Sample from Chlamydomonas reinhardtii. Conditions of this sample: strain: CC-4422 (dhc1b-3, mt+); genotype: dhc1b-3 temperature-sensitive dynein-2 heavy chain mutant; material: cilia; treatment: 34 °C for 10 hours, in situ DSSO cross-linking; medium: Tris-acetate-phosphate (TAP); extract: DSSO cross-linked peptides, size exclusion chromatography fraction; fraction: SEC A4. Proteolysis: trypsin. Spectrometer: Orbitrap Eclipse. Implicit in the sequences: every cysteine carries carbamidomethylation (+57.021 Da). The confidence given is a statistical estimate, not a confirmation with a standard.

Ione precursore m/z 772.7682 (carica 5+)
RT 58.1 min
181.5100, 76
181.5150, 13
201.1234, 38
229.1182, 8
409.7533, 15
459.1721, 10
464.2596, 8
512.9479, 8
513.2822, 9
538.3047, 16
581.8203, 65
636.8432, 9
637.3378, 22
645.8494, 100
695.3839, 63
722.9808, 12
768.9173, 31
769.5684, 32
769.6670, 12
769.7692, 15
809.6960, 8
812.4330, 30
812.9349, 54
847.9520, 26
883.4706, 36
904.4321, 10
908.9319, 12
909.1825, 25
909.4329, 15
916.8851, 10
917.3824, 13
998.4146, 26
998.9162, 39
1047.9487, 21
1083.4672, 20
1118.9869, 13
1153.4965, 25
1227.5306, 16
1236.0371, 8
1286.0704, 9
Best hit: DIDDLQNFCAKHEMDYVAASFVQSAADVQFIRR
Assignment confidence: 0.90
Close rivals: none
PTMs: only the fixed ones
Calculated monoisotopic mass: 3858.8094 Da
Precursor mass error: -1.2 ppm
Intensity explained: 75%
Protein match: Pyruvate kinase (CHLRE_05g234700v5, A0A2K3DST4)
Position in protein: 912-944
Neutral mass: 3858.805 Da
Residues the ladder does not order: D1-I2, L5-D15, A25-D27, V28-R33
What each peak is: 201.12 a2; 229.12 b2; 409.75 y6++; 459.17 b4; 512.95 y13+++; 513.28 y13+++ isotope; 538.30 y9++; 581.82 y10++; 636.84 y11-H2O++; 637.34 y11-NH3++; 645.85 y11++; 695.38 y12++; 768.92 y13++; 812.43 y14++; 812.93 y14++ isotope; 847.95 y15++; 883.47 y16++; 916.89 b15++; 917.38 b15++ isotope; 998.41 b16++; 998.92 b16++ isotope; 1047.95 b17++; 1083.47 b18++; 1118.99 b19++; 1153.50 b20-H2O++; 1227.53 b21-NH3++; 1236.04 b21++